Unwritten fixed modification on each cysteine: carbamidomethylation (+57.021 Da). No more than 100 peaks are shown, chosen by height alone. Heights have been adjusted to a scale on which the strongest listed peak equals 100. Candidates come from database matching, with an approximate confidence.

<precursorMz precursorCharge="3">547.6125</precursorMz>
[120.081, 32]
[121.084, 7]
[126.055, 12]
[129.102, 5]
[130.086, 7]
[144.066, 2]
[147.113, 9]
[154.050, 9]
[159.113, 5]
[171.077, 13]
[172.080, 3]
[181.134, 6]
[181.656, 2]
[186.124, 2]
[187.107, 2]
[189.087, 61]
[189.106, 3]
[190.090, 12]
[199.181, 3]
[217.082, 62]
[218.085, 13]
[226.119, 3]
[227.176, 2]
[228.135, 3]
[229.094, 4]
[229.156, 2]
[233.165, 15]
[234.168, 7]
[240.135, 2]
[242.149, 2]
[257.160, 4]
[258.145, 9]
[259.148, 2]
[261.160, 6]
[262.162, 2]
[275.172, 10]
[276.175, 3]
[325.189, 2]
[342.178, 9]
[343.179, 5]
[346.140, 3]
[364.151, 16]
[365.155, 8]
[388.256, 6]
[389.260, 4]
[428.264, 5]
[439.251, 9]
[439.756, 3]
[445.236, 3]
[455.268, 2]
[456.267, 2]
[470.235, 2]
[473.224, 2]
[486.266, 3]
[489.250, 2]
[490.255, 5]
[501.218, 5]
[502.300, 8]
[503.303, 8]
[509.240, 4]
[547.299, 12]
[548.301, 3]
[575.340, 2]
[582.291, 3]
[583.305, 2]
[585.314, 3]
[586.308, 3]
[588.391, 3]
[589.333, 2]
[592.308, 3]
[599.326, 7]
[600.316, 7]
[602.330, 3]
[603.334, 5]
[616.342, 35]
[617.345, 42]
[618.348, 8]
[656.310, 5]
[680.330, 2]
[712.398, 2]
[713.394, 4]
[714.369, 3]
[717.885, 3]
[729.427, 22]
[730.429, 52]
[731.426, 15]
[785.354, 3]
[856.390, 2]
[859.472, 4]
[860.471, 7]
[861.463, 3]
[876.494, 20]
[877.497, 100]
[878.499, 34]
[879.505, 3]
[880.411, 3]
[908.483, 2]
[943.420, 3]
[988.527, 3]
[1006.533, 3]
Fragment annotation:
| m/z | ion |
|---|---|
| 147.11 | y1 |
| 509.24 | y5 |
| 656.31 | y6 |
| 785.35 | y7 |
| 856.39 | y8 |
| 943.42 | y9 |
| 227.18 | b2 |
| 129.10 | y1-H2O |
| 130.09 | y1-NH3 |
| 186.12 | y2-H2O |
| 187.11 | y2-NH3 |
| 592.31 | y6-CH4SO |
| 199.18 | a2 |
| 120.08 | imm(F) |
| 121.08 | imm(F) isotope |
Rank 1: LIEATAVSAEFGM[Oxidation]TGK, probability 90%
Chemical formula: C71H117N17O25S; Matched intensity: 10%; Bond coverage: 7 of 15; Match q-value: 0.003; Organism: Mycobacterium tuberculosis; Stretches of unproven order: E3-V7, G12-G15
Probably mixed in: SEFLNNLQK, charge 2, m/z 546.79; its peaks: b2 217.08, y2 275.17, b3 364.15, y3 388.26, y4 502.30, y5 616.34, y6 729.43, y7 876.49

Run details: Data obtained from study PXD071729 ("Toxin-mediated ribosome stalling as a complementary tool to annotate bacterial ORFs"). Species: Mycobacterium tuberculosis H37Rv. Proteolysis was carried out with trypsin. Acquired on Orbitrap Eclipse.